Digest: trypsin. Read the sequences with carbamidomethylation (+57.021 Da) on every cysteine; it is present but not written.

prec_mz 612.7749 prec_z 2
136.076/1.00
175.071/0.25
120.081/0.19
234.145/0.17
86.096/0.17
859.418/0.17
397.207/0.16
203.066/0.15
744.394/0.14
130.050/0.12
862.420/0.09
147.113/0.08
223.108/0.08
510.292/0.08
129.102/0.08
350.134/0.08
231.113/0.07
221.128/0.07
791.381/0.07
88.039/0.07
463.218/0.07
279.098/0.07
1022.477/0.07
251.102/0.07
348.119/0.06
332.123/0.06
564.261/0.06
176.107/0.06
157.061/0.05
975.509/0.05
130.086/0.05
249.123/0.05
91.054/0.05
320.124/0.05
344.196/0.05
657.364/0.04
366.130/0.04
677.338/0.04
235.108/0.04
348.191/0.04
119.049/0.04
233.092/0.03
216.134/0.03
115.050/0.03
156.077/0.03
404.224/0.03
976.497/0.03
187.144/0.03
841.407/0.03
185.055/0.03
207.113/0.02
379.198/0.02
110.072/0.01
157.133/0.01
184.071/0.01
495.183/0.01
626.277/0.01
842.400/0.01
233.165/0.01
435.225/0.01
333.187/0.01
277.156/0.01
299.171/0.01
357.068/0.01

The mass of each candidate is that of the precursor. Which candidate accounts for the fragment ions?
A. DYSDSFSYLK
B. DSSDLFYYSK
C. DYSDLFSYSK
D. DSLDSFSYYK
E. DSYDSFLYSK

DSYDSFLYSK, candidate E. Matched ions (b and y): 7 for A, 5 for B, 7 for C, 3 for D and 10 for E.

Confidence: 99%
Peaks accounted for:
  86.096 Imm-L/I
  88.039 a1
  120.081 Imm-F
  129.102 y1-H2O
  130.086 y1-NH3
  136.076 Imm-Y
  147.113 y1
  175.071 a2
  185.055 b2-H2O
  203.066 b2
  207.113 int. SF-CO
  216.134 y2-H2O
  223.108 int. SY-CO
  233.092 int. SY-H2O
  234.145 y2
  235.108 int. SF
  251.102 int. SY
  277.156 int. LY
  279.098 int. YD
  332.123 int. DSF-H2O
  348.119 b3-H2O
  348.191 int. SFL
  350.134 int. DSF
  366.130 b3
  379.198 y3-H2O
  397.207 y3
  463.218 int. DSFL
  510.292 y4
  657.364 y5
  744.394 y6
  841.407 y7-H2O
  842.400 y7-NH3
  859.418 y7
  1022.477 y8